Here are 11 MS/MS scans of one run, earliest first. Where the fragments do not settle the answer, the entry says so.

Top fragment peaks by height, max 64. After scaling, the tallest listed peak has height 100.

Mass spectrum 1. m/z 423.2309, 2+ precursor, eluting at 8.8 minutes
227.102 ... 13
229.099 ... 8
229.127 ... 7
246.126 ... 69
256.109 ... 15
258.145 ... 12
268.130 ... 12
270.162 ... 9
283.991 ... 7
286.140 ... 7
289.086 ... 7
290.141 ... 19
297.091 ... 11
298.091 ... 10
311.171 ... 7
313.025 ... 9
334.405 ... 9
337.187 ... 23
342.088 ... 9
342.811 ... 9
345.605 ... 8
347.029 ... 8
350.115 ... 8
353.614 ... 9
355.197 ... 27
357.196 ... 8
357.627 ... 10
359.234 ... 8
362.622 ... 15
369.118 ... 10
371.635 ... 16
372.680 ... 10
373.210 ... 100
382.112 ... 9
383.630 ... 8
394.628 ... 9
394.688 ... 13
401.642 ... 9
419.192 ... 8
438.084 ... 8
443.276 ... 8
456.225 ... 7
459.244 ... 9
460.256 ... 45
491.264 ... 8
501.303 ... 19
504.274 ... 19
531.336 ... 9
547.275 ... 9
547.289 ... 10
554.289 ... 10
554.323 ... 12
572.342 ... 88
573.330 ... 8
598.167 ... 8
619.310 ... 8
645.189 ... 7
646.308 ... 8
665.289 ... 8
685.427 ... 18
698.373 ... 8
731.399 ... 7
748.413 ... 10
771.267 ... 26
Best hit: C(cam)LAKPEK
Probability: 95%
Next best: none
Protein: Conserved hypothetical membrane protein (CCNA_02278, A0A0H3CAA0); Location: 45-51; Measured neutral mass: 844.447 Da
Fragment matches:
373.21	y3+
501.30	y4+
572.34	y5+
685.43	y6+
258.15	y2-H2O+
355.20	y3-H2O+
554.32	y5-H2O+
256.11	b2-H2O+
456.23	b4-NH3+
246.13	a2+

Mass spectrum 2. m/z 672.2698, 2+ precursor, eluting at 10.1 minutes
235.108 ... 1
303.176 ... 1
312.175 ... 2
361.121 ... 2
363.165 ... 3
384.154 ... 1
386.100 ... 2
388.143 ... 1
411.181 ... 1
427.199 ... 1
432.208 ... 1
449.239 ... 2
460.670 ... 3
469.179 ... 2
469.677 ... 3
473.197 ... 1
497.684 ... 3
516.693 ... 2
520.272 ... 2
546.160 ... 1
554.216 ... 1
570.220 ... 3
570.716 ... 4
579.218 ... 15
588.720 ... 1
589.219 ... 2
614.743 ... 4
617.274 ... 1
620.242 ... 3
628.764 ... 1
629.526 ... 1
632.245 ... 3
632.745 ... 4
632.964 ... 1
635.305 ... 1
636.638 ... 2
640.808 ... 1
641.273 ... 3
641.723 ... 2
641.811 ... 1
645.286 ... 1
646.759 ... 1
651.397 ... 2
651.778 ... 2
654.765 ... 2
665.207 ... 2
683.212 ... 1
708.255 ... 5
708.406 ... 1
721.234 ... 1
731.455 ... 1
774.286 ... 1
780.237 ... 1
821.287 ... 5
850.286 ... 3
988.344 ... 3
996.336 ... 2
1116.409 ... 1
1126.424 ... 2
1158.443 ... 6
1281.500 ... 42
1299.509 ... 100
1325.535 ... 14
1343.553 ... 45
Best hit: AAYTYDDAHHR and an aluminium ion in place of three protons (+23.958 Da), position not fixed by the fragments
Probability: 40%
Next best: none
Measured neutral mass: 1342.525 Da
Fragment matches:
312.18	y2+
449.24	y3+
520.27	y4+
774.29	y6+
469.18	y7++
516.69	b9++
432.21	y3-NH3+
460.67	y7-NH3++

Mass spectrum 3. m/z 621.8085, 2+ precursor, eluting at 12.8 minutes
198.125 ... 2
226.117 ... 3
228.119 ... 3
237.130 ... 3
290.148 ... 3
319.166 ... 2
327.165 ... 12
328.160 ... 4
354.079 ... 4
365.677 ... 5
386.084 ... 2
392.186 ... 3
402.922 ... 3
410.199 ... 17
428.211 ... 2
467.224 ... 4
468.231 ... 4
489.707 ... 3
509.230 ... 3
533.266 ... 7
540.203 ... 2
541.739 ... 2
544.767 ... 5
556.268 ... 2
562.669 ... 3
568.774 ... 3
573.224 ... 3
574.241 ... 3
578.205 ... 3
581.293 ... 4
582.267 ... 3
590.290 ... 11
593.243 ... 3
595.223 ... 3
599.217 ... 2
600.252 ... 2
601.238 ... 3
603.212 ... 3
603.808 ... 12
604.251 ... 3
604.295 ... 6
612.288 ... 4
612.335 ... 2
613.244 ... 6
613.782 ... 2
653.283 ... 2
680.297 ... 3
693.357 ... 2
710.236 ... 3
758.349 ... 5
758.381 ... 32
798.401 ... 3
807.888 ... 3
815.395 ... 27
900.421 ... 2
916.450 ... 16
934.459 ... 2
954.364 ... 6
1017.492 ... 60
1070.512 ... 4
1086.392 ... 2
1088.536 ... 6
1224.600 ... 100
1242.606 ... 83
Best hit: (cam)-PATTGPQDVSGR
Probability: 85%
Next best: none
Protein: Isoprenyl transferase (uppS, Q9A707); Location: 2-13; Measured neutral mass: 1241.602 Da
Fragment matches:
319.17	y3+
533.27	y5+
758.38	y7+
815.40	y8+
916.45	y9+
1017.49	y10+
1088.54	y11+
544.77	y11++
226.12	b2+
327.17	b3+
428.21	b4+
1070.51	y11-H2O+
410.20	b4-H2O+
467.22	b5-H2O+
198.13	a2+
1242.61	parent+

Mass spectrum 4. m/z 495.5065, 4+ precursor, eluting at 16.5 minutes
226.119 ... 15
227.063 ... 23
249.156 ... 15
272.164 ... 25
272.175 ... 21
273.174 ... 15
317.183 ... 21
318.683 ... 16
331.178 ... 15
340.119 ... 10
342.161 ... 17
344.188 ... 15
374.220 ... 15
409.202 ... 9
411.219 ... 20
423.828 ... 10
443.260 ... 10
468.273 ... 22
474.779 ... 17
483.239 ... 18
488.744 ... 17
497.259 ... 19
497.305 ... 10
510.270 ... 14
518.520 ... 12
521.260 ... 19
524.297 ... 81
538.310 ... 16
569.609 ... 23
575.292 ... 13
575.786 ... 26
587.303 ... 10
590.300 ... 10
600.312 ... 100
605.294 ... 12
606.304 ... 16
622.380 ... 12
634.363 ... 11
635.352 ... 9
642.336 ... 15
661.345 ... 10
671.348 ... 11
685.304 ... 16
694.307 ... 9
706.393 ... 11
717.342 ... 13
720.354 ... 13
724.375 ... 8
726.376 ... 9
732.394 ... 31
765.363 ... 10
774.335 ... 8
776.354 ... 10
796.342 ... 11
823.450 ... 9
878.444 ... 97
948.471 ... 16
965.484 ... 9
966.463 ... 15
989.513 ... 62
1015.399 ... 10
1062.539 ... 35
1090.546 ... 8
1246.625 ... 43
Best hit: GRGPVGHAPSPSGPSDHLPR isolated at M+1
Probability: 99%
Next best: none
Protein: Conserved hypothetical cytosolic protein (CCNA_00524, A0A0H3C5N5); Location: 195-214; Measured neutral mass: 1977.997 Da (M+1 peak)
Fragment matches:
272.18	y2+
724.38	y6+
411.22	y7++
878.44	y8+
965.48	y9+
483.24	y9++
1062.54	y10+
575.29	y11++
1246.63	y12+
524.30	b6+
661.35	b7+
331.18	b7++
732.39	b8+
671.35	b15++
569.61	b18+++
948.47	y9-NH3+
720.35	b16-NH3++
989.51	parent++

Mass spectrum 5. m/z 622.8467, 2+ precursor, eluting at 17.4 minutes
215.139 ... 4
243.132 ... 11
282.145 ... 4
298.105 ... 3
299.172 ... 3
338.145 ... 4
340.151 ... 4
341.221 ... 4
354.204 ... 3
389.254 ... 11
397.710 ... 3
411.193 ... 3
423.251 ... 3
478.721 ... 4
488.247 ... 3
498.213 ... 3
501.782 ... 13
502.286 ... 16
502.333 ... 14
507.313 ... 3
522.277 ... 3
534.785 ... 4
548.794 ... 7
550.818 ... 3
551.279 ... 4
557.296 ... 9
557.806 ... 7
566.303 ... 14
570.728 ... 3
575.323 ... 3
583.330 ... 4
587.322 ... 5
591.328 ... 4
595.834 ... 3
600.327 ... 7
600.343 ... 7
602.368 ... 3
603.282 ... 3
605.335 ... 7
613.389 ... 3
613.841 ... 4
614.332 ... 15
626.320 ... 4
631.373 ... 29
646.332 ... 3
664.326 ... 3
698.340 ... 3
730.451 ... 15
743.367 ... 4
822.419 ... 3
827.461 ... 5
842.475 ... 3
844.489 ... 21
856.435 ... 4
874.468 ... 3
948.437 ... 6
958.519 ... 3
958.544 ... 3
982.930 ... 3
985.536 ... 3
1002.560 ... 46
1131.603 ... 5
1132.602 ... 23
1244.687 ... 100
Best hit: LEGTNVELGK(cam)K
Probability: 70%
Next best: none
Measured neutral mass: 1243.679 Da
Fragment matches:
389.25	y3+
502.33	y4+
631.37	y5+
730.45	y6+
844.49	y7+
1002.56	y9+
501.78	y9++
1131.60	y10+
566.30	y10++
243.13	b2+
743.37	b7+
856.44	b8+
827.46	y7-NH3+
985.54	y9-NH3+
557.30	y10-H2O++
282.15	b3-H2O+
498.21	b5-NH3+
215.14	a2+
613.84	parent-H2O++
614.33	parent-NH3++
1244.69	parent+
502.29	y9++ M+1

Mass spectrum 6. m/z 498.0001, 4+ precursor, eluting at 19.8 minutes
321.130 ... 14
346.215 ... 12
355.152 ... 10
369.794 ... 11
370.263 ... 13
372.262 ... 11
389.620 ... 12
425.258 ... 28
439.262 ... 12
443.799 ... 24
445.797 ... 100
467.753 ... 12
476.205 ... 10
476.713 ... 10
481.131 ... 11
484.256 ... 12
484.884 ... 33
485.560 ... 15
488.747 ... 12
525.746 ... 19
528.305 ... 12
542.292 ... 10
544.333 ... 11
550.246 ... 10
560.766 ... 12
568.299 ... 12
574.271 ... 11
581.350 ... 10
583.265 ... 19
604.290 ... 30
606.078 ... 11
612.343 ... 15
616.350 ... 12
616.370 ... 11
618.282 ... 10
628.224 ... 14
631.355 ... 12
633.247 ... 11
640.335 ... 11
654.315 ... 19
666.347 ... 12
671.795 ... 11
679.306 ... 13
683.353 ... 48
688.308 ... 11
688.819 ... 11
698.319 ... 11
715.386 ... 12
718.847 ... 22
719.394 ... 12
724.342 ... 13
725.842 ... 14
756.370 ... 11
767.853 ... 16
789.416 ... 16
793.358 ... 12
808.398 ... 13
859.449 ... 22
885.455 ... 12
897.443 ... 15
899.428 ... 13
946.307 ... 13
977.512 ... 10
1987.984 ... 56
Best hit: RVLSSAEDHPDVEELHR
Probability: 45%
Next best: none
Measured neutral mass: 1987.971 Da
Fragment matches:
425.26	y3+
683.35	y5+
897.44	y7+
688.31	y11++
604.29	b11++
488.75	y8-H2O++
679.31	y11-H2O++
439.26	b4-NH3+
899.43	b16-NH3++

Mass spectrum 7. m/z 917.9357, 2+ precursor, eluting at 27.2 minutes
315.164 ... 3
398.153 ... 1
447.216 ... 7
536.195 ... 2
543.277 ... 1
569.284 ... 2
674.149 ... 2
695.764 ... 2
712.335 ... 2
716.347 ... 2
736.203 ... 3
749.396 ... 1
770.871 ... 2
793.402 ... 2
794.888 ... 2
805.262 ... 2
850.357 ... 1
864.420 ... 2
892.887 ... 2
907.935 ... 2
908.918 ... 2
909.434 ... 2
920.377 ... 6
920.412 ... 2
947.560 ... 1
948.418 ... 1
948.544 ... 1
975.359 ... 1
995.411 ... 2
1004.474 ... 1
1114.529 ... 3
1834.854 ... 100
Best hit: FTGDDGKEYYLVN(deam)GQK
Probability: 35%
Next best: none
Measured neutral mass: 1833.857 Da
Fragment matches:
447.22	y4+
1114.53	y9+
536.20	b5+
850.36	b8+
315.16	y3-NH3+
995.41	b9-H2O+
908.92	parent-H2O++
1834.85	parent+

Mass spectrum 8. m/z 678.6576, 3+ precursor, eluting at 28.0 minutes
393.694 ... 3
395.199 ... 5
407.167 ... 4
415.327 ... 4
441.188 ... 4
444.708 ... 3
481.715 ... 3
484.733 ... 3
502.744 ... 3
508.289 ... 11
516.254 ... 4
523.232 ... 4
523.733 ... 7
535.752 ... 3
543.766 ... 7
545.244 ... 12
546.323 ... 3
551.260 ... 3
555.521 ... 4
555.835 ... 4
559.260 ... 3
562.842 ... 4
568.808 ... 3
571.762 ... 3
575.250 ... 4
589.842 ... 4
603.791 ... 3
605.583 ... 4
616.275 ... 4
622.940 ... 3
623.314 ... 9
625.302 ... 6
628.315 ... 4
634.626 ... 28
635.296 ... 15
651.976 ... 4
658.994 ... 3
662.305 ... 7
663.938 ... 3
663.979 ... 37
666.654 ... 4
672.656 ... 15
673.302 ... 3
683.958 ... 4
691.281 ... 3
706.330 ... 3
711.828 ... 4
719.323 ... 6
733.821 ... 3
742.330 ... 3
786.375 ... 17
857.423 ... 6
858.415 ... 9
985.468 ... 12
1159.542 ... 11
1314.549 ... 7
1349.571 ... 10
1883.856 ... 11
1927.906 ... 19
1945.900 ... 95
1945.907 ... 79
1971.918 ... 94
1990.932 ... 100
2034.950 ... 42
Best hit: LTRPEPETTQAYDLGYR, carrying an aluminium ion in place of three protons (+23.958 Da) at an undetermined site
Probability: 40%
Next best: none
Measured neutral mass: 2032.951 Da
Fragment matches:
395.20	y3+
508.29	y4+
623.31	y5+
786.38	y6+
393.69	y6++
857.42	y7+
985.47	y8+
543.77	y9++
719.32	y12++
706.33	b12++
484.73	y8-NH3++
1159.54	b10-H2O+
616.28	b11-NH3++
672.66	parent-H2O+++

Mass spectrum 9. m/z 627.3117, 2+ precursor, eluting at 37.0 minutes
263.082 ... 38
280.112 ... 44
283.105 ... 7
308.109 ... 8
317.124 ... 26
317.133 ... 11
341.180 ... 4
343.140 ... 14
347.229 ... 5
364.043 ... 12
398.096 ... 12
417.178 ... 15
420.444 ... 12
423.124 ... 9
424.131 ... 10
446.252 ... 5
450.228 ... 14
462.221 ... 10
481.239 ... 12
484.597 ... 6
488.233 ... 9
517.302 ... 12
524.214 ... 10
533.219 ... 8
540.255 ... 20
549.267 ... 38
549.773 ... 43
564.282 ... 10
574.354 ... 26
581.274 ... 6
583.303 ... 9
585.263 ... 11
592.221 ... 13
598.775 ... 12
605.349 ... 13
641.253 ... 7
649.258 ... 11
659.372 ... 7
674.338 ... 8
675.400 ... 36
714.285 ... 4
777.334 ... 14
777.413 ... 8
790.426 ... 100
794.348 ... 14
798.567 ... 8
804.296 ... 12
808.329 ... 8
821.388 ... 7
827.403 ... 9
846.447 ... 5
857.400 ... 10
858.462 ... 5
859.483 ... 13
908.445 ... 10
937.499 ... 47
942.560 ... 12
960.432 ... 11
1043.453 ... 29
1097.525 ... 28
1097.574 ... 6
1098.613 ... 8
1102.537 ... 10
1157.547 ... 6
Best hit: GVC(cam)FDTGGISIK
Probability: 99%
Next best: none
Protein: Probable cytosol aminopeptidase (pepA, Q9A7M9); Location: 259-270; Measured neutral mass: 1252.609 Da
Fragment matches:
347.23	y3+
574.35	y6+
675.40	y7+
790.43	y8+
937.50	y9+
1097.53	y10+
549.27	y10++
317.12	b3+
549.77	y10++ M+1

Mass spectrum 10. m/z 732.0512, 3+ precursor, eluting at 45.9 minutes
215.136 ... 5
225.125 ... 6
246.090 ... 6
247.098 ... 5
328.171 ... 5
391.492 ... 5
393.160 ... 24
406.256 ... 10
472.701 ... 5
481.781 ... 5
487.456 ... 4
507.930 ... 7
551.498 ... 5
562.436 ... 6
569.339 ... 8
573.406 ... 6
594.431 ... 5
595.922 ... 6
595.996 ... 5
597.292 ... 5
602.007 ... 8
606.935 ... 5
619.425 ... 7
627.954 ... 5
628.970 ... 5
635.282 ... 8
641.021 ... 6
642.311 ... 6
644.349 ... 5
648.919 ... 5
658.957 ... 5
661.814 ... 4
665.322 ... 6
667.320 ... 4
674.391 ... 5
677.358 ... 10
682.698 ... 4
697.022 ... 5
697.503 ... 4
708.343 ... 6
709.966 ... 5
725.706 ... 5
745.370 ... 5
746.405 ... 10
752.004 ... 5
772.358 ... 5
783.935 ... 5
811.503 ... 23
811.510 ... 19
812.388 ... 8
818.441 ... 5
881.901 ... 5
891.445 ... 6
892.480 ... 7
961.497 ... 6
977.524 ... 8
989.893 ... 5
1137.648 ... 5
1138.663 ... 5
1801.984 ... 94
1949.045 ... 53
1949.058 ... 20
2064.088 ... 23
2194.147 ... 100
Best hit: MNFPSTEHLPQTPLLVVDR
Probability: 40%
Next best: none
Measured neutral mass: 2193.132 Da
Fragment matches:
811.50	y7+
406.26	y7++
1137.65	y10+
569.34	y10++
1801.98	y16+
1949.05	y17+
246.09	b2+
393.16	b3+
472.70	b8++
892.48	y16-H2O++
2194.15	parent+
665.32	int(PSTEHL)

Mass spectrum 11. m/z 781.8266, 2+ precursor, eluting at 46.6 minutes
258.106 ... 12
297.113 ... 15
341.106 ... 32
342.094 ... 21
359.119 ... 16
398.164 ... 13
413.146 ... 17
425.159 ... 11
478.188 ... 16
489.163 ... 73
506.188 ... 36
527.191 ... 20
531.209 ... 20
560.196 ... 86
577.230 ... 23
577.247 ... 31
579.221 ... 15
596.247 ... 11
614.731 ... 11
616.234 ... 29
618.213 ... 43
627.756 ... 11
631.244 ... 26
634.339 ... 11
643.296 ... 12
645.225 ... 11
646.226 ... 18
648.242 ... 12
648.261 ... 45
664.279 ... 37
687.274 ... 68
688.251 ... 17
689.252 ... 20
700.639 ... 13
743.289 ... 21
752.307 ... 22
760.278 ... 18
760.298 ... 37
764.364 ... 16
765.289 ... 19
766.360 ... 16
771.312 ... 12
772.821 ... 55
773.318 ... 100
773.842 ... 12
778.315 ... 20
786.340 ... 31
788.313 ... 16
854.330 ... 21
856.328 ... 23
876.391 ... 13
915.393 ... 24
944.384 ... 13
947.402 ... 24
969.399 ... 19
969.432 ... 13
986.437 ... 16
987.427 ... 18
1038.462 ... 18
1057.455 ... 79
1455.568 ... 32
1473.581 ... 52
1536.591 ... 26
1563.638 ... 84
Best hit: no confident match
Measured neutral mass: 1561.639 Da

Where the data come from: Sampled organism(s): Caulobacter vibrioides NA1000. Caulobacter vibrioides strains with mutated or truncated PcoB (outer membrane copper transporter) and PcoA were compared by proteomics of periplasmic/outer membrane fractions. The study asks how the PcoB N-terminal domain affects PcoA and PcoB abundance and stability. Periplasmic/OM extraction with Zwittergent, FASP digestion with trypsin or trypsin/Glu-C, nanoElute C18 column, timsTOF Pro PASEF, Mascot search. The sample: strain: NA1000; medium: PYE. Proteins were proteolysed with trypsin. Instrument: timsTOF Pro.